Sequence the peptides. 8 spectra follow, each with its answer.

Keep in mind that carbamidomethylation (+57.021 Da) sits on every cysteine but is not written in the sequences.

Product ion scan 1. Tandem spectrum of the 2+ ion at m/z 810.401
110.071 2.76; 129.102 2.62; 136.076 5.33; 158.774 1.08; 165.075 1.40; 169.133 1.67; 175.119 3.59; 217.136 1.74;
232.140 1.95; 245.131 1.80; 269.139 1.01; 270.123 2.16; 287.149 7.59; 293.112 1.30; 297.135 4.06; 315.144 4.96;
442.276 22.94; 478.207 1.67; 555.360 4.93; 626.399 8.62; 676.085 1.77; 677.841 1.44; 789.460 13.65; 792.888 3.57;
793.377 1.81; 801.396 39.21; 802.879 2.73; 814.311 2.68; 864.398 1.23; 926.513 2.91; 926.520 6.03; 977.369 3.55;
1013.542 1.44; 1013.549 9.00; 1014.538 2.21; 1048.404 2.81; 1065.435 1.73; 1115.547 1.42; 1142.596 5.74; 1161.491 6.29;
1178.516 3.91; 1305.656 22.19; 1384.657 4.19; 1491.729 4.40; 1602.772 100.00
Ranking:
1. QWYESHYALPLGR, 99%
Organism: Homo sapiens
Peak labels:
m/z 175.119: y1 +R
m/z 232.140: y2 +G
m/z 442.276: y4 +PL
m/z 555.360: y5 +L
m/z 626.399: y6 +A
m/z 789.460: y7 +Y
m/z 926.520: y8 +H
m/z 1013.549: y9 +S
m/z 1142.596: y10 +E
m/z 1305.656: y11 +Y
m/z 1491.729: y12 +W
m/z 315.144: b2 +QW
m/z 478.207: b3 +Y
m/z 1065.435: b8
m/z 1178.516: b9 +L
m/z 297.135: b2-18
m/z 814.311: b6-17
m/z 977.369: b7-17
m/z 1048.404: b8-17
m/z 1161.491: b9-17
m/z 287.149: a2
m/z 801.396: prec-18(2+)
m/z 293.112: YE internal
m/z 110.071: immonium H
m/z 136.076: immonium Y

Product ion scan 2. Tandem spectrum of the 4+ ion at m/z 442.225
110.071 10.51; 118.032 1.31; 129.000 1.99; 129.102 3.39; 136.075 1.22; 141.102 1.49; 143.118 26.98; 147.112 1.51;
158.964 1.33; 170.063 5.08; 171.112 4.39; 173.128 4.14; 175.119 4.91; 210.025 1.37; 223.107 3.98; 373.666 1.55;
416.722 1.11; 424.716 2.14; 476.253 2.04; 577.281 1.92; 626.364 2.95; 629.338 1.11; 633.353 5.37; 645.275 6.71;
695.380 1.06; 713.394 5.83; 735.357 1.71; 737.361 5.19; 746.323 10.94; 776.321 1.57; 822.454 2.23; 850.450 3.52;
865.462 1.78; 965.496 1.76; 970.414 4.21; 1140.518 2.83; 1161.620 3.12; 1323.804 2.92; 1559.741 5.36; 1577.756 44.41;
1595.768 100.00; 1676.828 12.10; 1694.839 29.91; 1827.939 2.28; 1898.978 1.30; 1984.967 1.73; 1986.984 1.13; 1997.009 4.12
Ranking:
1. AVGRLEAVSHTSDMHR, 90%
Organism: Homo sapiens
Peak labels:
m/z 175.119: y1 +R
m/z 645.275: y5
m/z 746.323: y6 +T
m/z 373.666: y6(2+)
m/z 970.414: y8 +SH
m/z 1140.518: y10 +AV
m/z 1595.768: y14
m/z 1694.839: y15 +V
m/z 171.112: b2 +AV
m/z 626.364: b6
m/z 1577.756: y14-18
m/z 1676.828: y15-18
m/z 143.118: a2
m/z 110.071: immonium H

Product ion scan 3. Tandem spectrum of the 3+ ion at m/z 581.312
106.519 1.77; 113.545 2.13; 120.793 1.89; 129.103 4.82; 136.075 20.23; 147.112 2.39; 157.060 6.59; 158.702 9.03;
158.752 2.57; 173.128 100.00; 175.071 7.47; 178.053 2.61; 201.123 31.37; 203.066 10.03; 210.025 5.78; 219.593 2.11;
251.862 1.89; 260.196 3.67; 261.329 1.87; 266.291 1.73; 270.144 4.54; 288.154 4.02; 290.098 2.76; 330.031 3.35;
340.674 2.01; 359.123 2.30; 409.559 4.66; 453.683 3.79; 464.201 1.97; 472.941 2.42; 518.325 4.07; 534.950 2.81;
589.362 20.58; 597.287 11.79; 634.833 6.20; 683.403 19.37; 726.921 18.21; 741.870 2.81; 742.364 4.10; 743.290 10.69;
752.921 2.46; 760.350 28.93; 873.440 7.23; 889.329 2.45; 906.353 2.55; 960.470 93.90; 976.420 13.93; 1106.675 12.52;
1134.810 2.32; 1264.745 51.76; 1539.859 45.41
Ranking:
1. SDSSTSAAPLRGLGGPLR, 90%
Organism: Homo sapiens
Peak labels:
m/z 518.325: y10(2+)
m/z 1106.675: y11 +A
m/z 589.362: y12(2+) +A
m/z 1264.745: y13 +S
m/z 683.403: y14(2+) +T
m/z 726.921: y15(2+) +S
m/z 1539.859: y16 +S
m/z 203.066: b2 +SD
m/z 290.098: b3 +S
m/z 359.123: b4-18
m/z 175.071: a2

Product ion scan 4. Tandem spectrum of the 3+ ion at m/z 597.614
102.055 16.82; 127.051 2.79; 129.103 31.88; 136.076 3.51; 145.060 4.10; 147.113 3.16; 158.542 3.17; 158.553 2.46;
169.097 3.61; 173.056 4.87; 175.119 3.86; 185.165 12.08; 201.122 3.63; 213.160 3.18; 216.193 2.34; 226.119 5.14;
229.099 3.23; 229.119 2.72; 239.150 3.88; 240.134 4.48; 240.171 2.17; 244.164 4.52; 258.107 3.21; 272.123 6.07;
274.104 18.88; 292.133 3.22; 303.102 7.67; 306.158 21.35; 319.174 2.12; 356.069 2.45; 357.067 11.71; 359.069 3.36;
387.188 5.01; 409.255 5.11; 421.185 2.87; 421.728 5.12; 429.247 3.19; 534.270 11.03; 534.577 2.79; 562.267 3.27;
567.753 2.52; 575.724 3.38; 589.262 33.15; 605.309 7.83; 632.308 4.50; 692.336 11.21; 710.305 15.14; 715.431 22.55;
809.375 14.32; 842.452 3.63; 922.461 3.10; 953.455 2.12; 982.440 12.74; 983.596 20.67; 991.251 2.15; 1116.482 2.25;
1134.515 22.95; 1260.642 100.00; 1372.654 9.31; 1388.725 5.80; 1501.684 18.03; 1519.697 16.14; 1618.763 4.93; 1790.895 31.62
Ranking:
1. GDVEQKPESESALDMR, 99%
Organism: Homo sapiens
Peak labels:
m/z 175.119: y1 +R
m/z 306.158: y2 +M
m/z 421.185: y3 +D
m/z 534.270: y4 +L
m/z 605.309: y5 +A
m/z 692.336: y6 +S
m/z 1134.515: y10
m/z 567.753: y10(2+)
m/z 1519.697: y13 +EQK
m/z 1618.763: y14 +V
m/z 173.056: b2 +GD
m/z 272.123: b3 +V
m/z 1116.482: y10-18
m/z 1372.654: y12-18
m/z 1501.684: y13-18
m/z 145.060: a2
m/z 387.188: SALD internal
m/z 102.055: immonium E

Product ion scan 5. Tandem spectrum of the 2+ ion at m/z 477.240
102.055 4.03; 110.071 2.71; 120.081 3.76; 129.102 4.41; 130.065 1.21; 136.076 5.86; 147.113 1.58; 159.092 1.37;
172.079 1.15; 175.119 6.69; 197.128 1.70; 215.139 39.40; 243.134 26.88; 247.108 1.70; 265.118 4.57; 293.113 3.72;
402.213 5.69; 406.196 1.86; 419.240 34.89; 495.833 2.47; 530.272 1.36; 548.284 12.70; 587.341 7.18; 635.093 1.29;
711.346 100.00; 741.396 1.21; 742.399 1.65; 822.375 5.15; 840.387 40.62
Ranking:
1. IEYEPFR, 99%
Organism: Homo sapiens
Peak labels:
m/z 175.119: y1 +R
m/z 419.240: y3 +PF
m/z 548.284: y4 +E
m/z 711.346: y5 +Y
m/z 840.387: y6 +E
m/z 243.134: b2 +IE
m/z 406.196: b3 +Y
m/z 402.213: y3-17
m/z 530.272: y4-18
m/z 822.375: y6-18
m/z 215.139: a2
m/z 265.118: EY-28 internal
m/z 293.113: EY internal
m/z 102.055: immonium E
m/z 120.081: immonium F
m/z 136.076: immonium Y

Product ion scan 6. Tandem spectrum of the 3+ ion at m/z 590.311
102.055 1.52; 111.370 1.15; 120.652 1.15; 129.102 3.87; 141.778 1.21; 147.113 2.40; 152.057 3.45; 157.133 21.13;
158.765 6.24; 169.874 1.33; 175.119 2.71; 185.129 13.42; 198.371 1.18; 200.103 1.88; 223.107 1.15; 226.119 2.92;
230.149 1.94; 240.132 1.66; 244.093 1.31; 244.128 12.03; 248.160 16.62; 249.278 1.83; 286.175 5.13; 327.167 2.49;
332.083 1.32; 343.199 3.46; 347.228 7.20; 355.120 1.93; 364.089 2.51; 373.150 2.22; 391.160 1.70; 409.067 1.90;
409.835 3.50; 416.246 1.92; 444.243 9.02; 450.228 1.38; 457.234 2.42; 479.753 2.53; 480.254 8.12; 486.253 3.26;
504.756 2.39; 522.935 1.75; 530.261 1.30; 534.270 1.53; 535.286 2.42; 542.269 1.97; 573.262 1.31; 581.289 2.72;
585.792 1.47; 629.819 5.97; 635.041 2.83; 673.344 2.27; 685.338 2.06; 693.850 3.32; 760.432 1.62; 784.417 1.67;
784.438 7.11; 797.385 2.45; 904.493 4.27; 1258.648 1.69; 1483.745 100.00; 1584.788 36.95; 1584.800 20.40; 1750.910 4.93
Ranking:
1. AITPQAQEELQKQER, 90%
Organism: Homo sapiens
Peak labels:
m/z 175.119: y1 +R
m/z 1258.648: y10
m/z 629.819: y10(2+)
m/z 693.850: y11(2+) +Q
m/z 1483.745: y12 +P
m/z 1584.800: y13 +T
m/z 185.129: b2 +AI
m/z 286.175: b3 +T
m/z 784.438: y6-17
m/z 457.234: y7-17(2+)
m/z 585.792: y9-17(2+)
m/z 685.338: y11-17(2+)
m/z 157.133: a2
m/z 200.103: QA internal
m/z 226.119: PQ internal
m/z 327.167: TPQ internal
m/z 102.055: immonium E

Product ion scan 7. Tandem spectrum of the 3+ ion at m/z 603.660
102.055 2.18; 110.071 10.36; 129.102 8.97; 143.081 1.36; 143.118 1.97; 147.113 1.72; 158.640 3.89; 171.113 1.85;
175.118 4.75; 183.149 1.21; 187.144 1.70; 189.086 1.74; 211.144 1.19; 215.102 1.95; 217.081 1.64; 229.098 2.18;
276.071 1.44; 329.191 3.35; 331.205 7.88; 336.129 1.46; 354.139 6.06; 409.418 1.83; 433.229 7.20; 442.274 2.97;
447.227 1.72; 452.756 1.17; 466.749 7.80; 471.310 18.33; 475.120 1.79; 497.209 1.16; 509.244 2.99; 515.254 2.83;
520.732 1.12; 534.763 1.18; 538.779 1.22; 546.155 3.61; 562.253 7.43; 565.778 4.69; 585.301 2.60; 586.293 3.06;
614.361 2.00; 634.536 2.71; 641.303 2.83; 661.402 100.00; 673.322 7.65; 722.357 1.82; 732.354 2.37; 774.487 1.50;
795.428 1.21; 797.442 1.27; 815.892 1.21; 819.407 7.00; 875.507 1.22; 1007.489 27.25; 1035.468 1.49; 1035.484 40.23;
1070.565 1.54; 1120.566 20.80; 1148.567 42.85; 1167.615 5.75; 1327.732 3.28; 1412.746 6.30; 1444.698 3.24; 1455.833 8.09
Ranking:
1. SEHKLSTDHIPILYR, 90%
Organism: Homo sapiens
Peak labels:
m/z 175.118: y1 +R
m/z 661.402: y5
m/z 331.205: y5(2+)
m/z 774.487: y6 +I
m/z 1327.732: y11
m/z 1455.833: y12 +K
m/z 217.081: b2 +SE
m/z 354.139: b3 +H
m/z 1035.484: b9
m/z 1148.567: b10 +I
m/z 336.129: b3-18
m/z 509.244: b9-18(2+)
m/z 565.778: b10-18(2+)
m/z 189.086: a2
m/z 1007.489: a9
m/z 1120.566: a10
m/z 183.149: IP-28 internal
m/z 211.144: IP internal
m/z 102.055: immonium E
m/z 110.071: immonium H

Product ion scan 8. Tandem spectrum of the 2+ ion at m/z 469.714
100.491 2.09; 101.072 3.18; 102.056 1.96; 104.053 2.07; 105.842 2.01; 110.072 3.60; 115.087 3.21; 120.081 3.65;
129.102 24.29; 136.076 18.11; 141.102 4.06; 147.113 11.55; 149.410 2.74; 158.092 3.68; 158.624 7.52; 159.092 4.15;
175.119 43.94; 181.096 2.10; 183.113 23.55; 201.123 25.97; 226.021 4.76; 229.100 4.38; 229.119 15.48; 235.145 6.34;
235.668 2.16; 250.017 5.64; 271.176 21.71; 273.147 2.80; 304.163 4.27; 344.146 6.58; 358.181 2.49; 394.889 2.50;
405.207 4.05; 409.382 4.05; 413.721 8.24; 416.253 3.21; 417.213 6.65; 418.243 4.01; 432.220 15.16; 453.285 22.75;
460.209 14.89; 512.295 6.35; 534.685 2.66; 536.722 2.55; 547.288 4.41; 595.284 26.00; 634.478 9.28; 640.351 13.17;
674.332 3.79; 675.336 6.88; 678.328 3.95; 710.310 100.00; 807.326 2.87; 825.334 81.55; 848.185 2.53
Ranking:
1. LDDYQER, 99%
Organism: Homo sapiens
Peak labels:
m/z 175.119: y1 +R
m/z 304.163: y2 +E
m/z 432.220: y3 +Q
m/z 595.284: y4 +Y
m/z 710.310: y5 +D
m/z 825.334: y6 +D
m/z 229.119: b2 +LD
m/z 344.146: b3 +D
m/z 158.092: y1-17
m/z 807.326: y6-18
m/z 201.123: a2
m/z 101.072: immonium Q
m/z 102.056: immonium E
m/z 136.076: immonium Y

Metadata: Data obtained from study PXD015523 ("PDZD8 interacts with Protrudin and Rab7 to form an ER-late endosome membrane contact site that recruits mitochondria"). Taxonomy: Homo sapiens. The study identifies interaction partners of the ER protein PDZD8 and of Protrudin (ZFYVE27) to characterise an ER–late endosome membrane contact site. Endogenous proteins were immunoprecipitated from crosslinked HCT116 cells with anti-PDZD8 or anti-Protrudin antibodies, or without antibody as control, in three biological replicates each, and analysed by label-free mass spectrometry. Digestion protease: trypsin. The peptides were measured on Q Exactive Plus. Charge deconvolution was applied to those fragments whose charge was readable.